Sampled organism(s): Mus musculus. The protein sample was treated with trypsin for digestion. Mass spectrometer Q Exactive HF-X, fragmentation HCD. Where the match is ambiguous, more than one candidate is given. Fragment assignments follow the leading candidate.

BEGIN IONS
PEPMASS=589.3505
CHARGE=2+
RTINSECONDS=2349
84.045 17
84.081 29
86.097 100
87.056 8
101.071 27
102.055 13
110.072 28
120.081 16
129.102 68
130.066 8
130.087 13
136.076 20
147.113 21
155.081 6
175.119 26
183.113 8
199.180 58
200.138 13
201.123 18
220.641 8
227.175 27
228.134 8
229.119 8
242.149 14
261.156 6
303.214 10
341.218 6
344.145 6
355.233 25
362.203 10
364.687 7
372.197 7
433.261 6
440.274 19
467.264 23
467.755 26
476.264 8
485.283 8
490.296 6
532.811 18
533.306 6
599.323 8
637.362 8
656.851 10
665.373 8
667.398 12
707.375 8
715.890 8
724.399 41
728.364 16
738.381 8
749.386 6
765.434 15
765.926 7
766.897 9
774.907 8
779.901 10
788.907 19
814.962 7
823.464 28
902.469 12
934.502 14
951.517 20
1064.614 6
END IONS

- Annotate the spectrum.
  84.045 imm(Q-17)
84.081 imm(K-17)
86.097 imm(L/I)
87.056 imm(N)
101.071 imm(Q)
120.081 imm(F)
129.102 y1-18
130.087 y1-17
147.113 y1
199.180 a2
200.138 int(QV-28)
227.175 b2
228.134 int(QV)
242.149 int(LQ)
261.156 y2
341.218 int(LQV)
355.233 b3
362.203 y3
467.264 y8-18^2
467.755 y8-17^2
476.264 y8^2
490.296 y4
532.811 y9^2
637.362 y5
707.375 y6-17
724.399 y6
823.464 y7
934.502 y8-17
951.517 y8
1064.614 y9

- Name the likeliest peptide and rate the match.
  ILQVSFKTNK (firm)

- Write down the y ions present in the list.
  y1, y2, y3, y4, y5, y6, y7, y8 and y9.

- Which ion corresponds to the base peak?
  Ion imm(L/I) is the peak at m/z 86.097: the immonium ion of leucine or isoleucine.

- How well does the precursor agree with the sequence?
  A theoretical m/z of 589.3506 puts the error at -0.2 ppm.

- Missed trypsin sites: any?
  missed=1; after K7.